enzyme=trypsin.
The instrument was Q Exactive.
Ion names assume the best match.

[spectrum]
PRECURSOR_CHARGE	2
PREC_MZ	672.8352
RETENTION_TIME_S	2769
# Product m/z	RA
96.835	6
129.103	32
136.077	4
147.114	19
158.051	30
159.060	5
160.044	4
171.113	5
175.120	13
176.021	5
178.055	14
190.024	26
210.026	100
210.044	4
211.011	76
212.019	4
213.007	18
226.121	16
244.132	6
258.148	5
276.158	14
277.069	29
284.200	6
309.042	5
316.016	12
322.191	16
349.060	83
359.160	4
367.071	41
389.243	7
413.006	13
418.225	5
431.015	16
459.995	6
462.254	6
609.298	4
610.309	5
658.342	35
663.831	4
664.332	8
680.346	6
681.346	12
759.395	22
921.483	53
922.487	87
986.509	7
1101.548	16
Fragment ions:
- 147.114: y1
- 276.158: y2
- 658.342: y6
- 759.395: y7
- 1101.548: y10
- 244.132: b2
- 359.160: b3
- 129.103: y1-H2O
- 258.148: y2-H2O
- 226.121: b2-H2O
- 663.831: prec-H2O++
- 664.332: prec-NH3++
Suggested sequence: DKDNLTPEGVEK, probability 99%
Modified residues: none
Monoisotopic mass: 1343.6569 Da
Matched intensity: 20%
Backbone bonds with an ion: 6 of 11
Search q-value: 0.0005
Neutral mass: 1343.656 Da
Stretches of unproven order: D1-K2, N4-L5, P7-V10